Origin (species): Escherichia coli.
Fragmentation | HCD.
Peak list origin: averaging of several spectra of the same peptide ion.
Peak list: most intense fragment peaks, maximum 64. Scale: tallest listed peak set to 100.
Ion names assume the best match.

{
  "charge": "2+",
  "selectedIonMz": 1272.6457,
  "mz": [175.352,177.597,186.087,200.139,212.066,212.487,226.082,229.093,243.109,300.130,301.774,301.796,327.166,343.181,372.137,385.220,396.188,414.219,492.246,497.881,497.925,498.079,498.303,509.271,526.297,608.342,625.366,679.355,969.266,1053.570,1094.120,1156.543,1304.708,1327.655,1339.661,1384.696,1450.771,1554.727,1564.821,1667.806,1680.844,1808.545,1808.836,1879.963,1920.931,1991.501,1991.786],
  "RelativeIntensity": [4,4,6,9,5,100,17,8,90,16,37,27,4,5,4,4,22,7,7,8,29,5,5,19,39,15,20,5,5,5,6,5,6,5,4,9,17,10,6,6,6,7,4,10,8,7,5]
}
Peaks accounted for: 243.11 b(2) +NQ | 526.30 b(5) +VAL | 625.37 b(6) +V | 1053.57 b(10) | 1450.77 b(13) +HLF | 1564.82 b(14) +N | 1879.96 b(17) +DTV | 226.08 b(2)-NH3 | 396.19 b(4)-NH3 | 509.27 b(5)-NH3 | 608.34 b(6)-NH3 | 498.30 a(5) | 300.13 internal ANN
Possible sequences:
1) NQVALVSQNVHLFNDTVANNIAY: 90%
Formula: C112H174N32O36
Monoisotopic mass: 2543.2769 Da
Share of listed intensity explained: 43%
Protein match: ATP-dependent lipid A-core flippase (msbA, P60752)
Protein's organism: Escherichia coli